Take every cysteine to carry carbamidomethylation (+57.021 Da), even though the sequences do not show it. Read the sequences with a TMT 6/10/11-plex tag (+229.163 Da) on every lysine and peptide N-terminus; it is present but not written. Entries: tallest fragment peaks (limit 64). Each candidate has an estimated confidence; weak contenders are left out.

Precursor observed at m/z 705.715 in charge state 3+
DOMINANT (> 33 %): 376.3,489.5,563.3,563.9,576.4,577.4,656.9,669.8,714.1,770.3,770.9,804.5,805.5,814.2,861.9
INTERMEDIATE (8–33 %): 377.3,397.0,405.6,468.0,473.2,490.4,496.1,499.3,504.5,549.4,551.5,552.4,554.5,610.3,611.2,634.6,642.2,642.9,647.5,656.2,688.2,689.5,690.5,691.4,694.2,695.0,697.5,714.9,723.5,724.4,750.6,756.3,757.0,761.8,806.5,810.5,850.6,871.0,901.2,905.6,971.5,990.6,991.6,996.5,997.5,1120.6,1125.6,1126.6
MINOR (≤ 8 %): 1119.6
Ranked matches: {"QDHLSWEWN[+0.9840]LSIK": "confident"}
Modifications: deamidation on N9
Monoisotopic mass: 2114.1202 Da
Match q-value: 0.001
Residues the ladder does not order: Q1-D2
Marked peaks: 376.3 (y1) | 377.3 (y1 M+1) | 473.2 (b2) | 489.5 (y2) | 496.1 (y6 2+) | 563.3 (b7 2+) | 576.4 (y3) | 577.4 (y3 M+1) | 610.3 (b3) | 647.5 (b8-H2O 2+) | 656.2 (b8 2+) | 689.5 (y4) | 690.5 (y4 M+1) | 714.1 (b9 2+) | 723.5 (b4) | 770.3 (b10 2+) | 804.5 (y5) | 810.5 (b5) | 814.2 (b11 2+) | 990.6 (y6) | 996.5 (b6) | 1119.6 (y7) | 1125.6 (b7)

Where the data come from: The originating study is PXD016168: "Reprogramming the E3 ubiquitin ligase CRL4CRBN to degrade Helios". The material is from Homo sapiens. Sample conditions: run type: fraction series; strain: Jurkat; material: cells; health: T-cell acute lymphoblastic leukemia cell line; time: 4 hours; tmt channels: vehicle (DMSO) x3, ALV1 1 µM, ALV2 1 µM; fraction: 1. Enzymatic digestion was performed using trypsin. Recorded with CID fragmentation (instrument: Orbitrap Fusion Lumos). Fragment m/z values are accurate only to about 0.5.